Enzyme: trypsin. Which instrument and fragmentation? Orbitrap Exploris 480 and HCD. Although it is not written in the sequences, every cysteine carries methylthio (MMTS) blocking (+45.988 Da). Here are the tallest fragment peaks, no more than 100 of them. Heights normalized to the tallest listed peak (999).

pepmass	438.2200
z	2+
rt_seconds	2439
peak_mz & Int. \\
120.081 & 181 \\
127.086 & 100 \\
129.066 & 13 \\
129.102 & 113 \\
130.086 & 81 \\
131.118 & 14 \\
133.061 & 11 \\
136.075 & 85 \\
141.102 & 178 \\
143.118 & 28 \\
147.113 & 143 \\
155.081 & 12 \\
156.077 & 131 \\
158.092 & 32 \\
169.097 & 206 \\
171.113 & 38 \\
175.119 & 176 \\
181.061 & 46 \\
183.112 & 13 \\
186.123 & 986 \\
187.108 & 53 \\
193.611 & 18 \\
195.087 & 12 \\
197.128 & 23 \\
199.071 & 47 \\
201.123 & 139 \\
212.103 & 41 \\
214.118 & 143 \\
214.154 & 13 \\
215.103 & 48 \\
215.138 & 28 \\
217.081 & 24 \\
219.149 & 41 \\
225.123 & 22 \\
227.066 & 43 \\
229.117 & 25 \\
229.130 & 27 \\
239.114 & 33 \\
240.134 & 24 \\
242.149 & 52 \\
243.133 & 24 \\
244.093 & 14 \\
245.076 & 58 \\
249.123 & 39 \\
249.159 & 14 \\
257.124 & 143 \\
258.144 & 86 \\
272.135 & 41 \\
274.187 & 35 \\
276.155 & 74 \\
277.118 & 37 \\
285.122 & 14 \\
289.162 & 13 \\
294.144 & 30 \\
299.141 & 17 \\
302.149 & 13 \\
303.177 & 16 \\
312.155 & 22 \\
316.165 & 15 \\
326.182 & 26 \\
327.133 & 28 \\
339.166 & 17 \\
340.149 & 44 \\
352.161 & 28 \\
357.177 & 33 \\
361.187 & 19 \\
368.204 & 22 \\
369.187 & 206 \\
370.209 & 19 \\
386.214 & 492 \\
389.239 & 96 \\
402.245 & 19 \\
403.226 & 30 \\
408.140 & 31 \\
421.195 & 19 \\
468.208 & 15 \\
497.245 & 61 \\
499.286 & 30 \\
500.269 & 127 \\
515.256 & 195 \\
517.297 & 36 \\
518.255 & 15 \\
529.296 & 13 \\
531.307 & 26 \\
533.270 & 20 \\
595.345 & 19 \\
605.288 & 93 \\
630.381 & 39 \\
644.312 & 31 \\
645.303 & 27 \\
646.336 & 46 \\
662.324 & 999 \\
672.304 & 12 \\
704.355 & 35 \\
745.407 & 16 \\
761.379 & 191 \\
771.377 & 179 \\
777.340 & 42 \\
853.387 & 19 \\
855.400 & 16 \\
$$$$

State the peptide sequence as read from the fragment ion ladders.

Precursor m/z = 438.2200, charge = 2+, neutral mass = 874.425 Da.

The y series is read from the C-terminus and starts from water plus a proton (19.018):
y1 175.119: +156.101 = R
y2 289.162: +114.043 = N
y3 386.214: +97.052 = P
y4 515.256: +129.042 = E
y5 662.324: +147.068 = F
Step from the final y ion to the whole peptide (MH+): 213.11 = possibly G + R, or N + V (order not shown)

b ions, from the N-terminus, starting at a proton (1.007):
b2 214.118: +213.111 = possibly G + R, or N + V (order not shown)
b3 361.187: +147.069 = F

Together the steps give <gap 213.111>FEPNR, with each open stretch written as its mass.

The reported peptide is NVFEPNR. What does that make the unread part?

213.111: NV, 213.111 by calculation
Peptide mass: 874.430 Da (calculated).

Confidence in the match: very strong
Fragment assignments:
F immonium: 120.08
y1-17: 158.09
y1: 175.12
a2: 186.12
PN internal: 212.10
b2: 214.12
FE-28 internal: 249.12
y2-17: 272.14
FE internal: 277.12
y2: 289.16
b3: 361.19
y3-18: 368.20
y3-17: 369.19
y3: 386.21
y4-18: 497.25
y4: 515.26
y5-18: 644.31
y5-17: 645.30
y5: 662.32